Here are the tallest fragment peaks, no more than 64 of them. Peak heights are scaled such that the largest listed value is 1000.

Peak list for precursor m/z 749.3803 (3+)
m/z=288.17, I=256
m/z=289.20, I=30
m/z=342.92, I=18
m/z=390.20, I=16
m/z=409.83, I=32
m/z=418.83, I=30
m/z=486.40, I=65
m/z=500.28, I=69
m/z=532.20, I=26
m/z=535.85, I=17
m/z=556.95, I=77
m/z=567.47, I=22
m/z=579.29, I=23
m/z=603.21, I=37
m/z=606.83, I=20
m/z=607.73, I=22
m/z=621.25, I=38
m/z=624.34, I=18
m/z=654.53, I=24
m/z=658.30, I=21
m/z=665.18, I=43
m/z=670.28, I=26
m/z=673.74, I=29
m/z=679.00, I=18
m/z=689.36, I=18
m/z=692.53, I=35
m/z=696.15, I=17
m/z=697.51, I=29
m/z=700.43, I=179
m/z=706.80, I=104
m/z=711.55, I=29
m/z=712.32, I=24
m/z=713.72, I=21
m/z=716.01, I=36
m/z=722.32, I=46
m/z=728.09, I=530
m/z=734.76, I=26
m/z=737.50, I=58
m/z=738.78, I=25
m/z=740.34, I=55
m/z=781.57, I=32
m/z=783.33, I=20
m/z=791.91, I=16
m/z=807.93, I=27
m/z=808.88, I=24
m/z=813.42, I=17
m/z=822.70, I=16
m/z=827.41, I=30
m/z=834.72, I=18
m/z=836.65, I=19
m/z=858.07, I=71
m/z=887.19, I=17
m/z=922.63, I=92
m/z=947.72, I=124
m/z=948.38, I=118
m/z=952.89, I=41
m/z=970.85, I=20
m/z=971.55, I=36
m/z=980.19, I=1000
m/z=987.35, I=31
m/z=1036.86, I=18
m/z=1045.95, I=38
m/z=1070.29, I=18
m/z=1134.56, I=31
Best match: (tmt)-IHVLSGYLM(ox)C(cam)SHAEDLR
Confidence: firm, 99%
Chemical formula: C94[13C]4H157N26[15N]O29S2
Calculated monoisotopic mass: 2245.1186 Da
Explained intensity: 42%
Backbone bonds with an ion: 10 of 16
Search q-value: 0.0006
Measured neutral mass: 2245.119 Da
Residues whose order the peaks leave open: I1-V3, S5-L8, L16-R17
Ions assigned: 980.19: b15^2; 288.17: y2; 922.63: b14^2; 858.07: b13^2; 740.34: y6; 722.32: y6-H2O; 603.21: y5; 692.53: b4; 987.35: y8; 1134.56: y9; 827.41: y7; 532.20: y4; 579.29: b3

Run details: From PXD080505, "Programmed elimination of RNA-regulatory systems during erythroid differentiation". The study's record names Homo sapiens and Mus musculus. Experimental condition: material: sorted blood reticulocytes; method: TMT multiplexed, SPS-MS3 with FAIMS; fraction: BPRP fraction 08. Proteolysis was carried out with trypsin. The fragmentation method was CID. Low-resolution MS/MS; allow 0.5 m/z on fragment masses.